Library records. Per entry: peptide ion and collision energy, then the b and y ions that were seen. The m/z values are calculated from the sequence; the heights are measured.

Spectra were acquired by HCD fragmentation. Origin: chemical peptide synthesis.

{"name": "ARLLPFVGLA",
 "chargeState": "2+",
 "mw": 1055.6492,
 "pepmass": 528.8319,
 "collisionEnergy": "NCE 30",
 "mz_array": [203.14, 260.16, 276.19, 341.23, 349.72, 359.23, 399.26, 427.77, 454.31, 484.31, 603.35, 698.43, 797.50, 854.52, 967.61],
 "intensity_array": [110, 50, 40, 10, 20, 20, 80, 200, 120, 10, 40, 280, 240, 999, 20],
 "ion": ["y2", "y3", "b5^2+", "b3", "b6^2+", "y4", "b7^2+", "b8^2+", "b4", "b9^2+", "y6", "b6", "b7", "b8", "b9"]}

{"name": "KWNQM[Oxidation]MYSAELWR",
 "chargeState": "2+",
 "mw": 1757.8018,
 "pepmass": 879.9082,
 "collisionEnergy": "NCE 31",
 "mz_array": [175.12, 315.18, 361.20, 429.22, 474.28, 665.80, 674.36, 761.39, 815.86, 924.46, 1055.50, 1202.53, 1330.59, 1398.62, 1444.63, 1630.71],
 "intensity_array": [999, 250, 250, 125, 500, 125, 250, 749, 250, 999, 874, 375, 375, 250, 874, 250],
 "ion": ["y1", "b2", "y2", "b3", "y3", "y10^2+", "y5", "y6", "y12^2+", "y7", "y8", "y9", "y10", "b11", "y11", "y12"]}

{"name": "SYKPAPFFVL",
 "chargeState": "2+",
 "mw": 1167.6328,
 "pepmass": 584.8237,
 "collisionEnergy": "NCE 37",
 "mz_array": [132.10, 231.17, 251.10, 274.15, 322.67, 378.24, 379.20, 396.21, 476.25, 541.31, 547.29, 622.36, 644.34, 791.41, 918.54, 938.48, 1037.55],
 "intensity_array": [250, 410, 70, 10, 320, 20, 50, 40, 80, 320, 450, 60, 50, 999, 50, 390, 20],
 "ion": ["y1", "y2", "b2", "b5^2+", "b6^2+", "y3", "b3", "b7^2+", "b4", "y9^2+", "b5", "y5", "b6", "b7", "y8", "b8", "b9"]}

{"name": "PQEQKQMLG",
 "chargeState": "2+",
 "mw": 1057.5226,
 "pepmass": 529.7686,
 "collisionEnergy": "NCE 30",
 "mz_array": [189.12, 226.12, 355.16, 370.19, 435.71, 448.22, 483.22, 492.25, 576.32, 611.31, 704.38, 739.37, 833.42, 870.41, 961.48],
 "intensity_array": [500, 999, 320, 250, 669, 120, 380, 450, 160, 290, 200, 160, 410, 320, 260],
 "ion": ["y2", "b2", "b3", "b6^2+", "b7^2+", "y4", "b4", "b8^2+", "y5", "b5", "y6", "b6", "y7", "b7", "y8"]}

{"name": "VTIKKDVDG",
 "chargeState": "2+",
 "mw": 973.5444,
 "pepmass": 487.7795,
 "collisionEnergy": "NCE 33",
 "mz_array": [191.07, 201.12, 290.13, 331.18, 387.72, 392.75, 438.25, 442.30, 450.26, 533.26, 570.40, 661.35, 685.42, 774.44, 784.49, 875.48],
 "intensity_array": [300, 450, 30, 30, 300, 40, 999, 20, 220, 440, 20, 889, 310, 729, 110, 360],
 "ion": ["y2", "b2", "y3", "y6^2+", "y7^2+", "b7^2+", "y8^2+", "b4", "b8^2+", "y5", "b5", "y6", "b6", "y7", "b7", "y8"]}

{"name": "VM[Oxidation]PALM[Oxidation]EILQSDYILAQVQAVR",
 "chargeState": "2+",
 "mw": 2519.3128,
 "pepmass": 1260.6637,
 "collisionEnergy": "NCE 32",
 "mz_array": [175.12, 247.11, 274.19, 344.16, 345.22, 415.20, 473.28, 528.29, 572.35, 675.32, 700.41, 771.45, 804.36, 884.53, 917.45, 997.62, 1030.53, 1137.61, 1158.59, 1160.68, 1275.71, 1362.74, 1490.80, 1603.88, 1716.96, 1846.01, 1993.04],
 "intensity_array": [230, 400, 80, 60, 200, 280, 310, 220, 330, 80, 420, 609, 180, 699, 250, 280, 110, 240, 70, 480, 400, 959, 799, 999, 270, 210, 100],
 "ion": ["y1", "b2", "y2", "b3", "y3", "b4", "y4", "b5", "y5", "b6", "y6", "y7", "b7", "y8", "b8", "y9", "b9", "y20^2+", "b10", "y10", "y11", "y12", "y13", "y14", "y15", "y16", "y17"]}

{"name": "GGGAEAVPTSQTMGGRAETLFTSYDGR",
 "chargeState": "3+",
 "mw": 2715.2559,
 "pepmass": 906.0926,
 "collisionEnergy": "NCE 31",
 "mz_array": [172.07, 232.14, 243.11, 372.15, 443.19, 542.26, 1059.51, 1088.01, 1137.54, 1173.06],
 "intensity_array": [53, 289, 105, 79, 210, 158, 26, 999, 105, 79],
 "ion": ["b3", "y2", "b4", "b5", "b6", "b7", "y9", "y20^2+", "y21^2+", "y22^2+"]}